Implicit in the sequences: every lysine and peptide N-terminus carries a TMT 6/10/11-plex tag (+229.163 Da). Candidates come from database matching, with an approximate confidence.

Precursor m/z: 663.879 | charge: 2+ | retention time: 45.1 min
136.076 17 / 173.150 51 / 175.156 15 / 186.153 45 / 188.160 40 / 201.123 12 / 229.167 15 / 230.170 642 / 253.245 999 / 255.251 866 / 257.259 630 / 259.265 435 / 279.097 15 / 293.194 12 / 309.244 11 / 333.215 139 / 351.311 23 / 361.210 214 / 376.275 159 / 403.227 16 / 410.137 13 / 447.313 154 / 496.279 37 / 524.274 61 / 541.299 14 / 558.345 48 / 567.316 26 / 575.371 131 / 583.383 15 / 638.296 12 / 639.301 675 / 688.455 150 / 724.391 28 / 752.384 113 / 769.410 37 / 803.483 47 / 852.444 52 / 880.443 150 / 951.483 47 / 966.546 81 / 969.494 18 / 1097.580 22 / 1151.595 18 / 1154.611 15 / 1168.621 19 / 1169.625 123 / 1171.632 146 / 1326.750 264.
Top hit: MYDIQAK
How sure: very strong, 99%
Modified residues: only the fixed ones; Calculated monoisotopic mass: 1325.7419 Da; Bond coverage: 6 of 6; Measured neutral mass: 1325.743 Da; Residues whose order the peaks leave open: none
Ions assigned:
| m/z | ion |
|---|---|
| 136.08 | imm Y |
| 230.17 | tag ion |
| 333.22 | a1 |
| 361.21 | b1 |
| 376.28 | y1 |
| 447.31 | y2 |
| 496.28 | a2 |
| 524.27 | b2 |
| 558.35 | y3-NH3 |
| 575.37 | y3 |
| 639.30 | b3 |
| 688.46 | y4 |
| 724.39 | a4 |
| 752.38 | b4 |
| 803.48 | y5 |
| 852.44 | a5 |
| 880.44 | b5 |
| 951.48 | b6 |
| 966.55 | y6 |
| 1326.75 | p |

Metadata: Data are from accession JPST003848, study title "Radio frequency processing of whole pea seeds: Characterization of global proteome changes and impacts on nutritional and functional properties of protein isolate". Sample organism: Lathyrus oleraceus subsp. oleraceus. Sample details: material: seed protein isolate. Protease for the digest: trypsin. The instrument used was Q Exactive.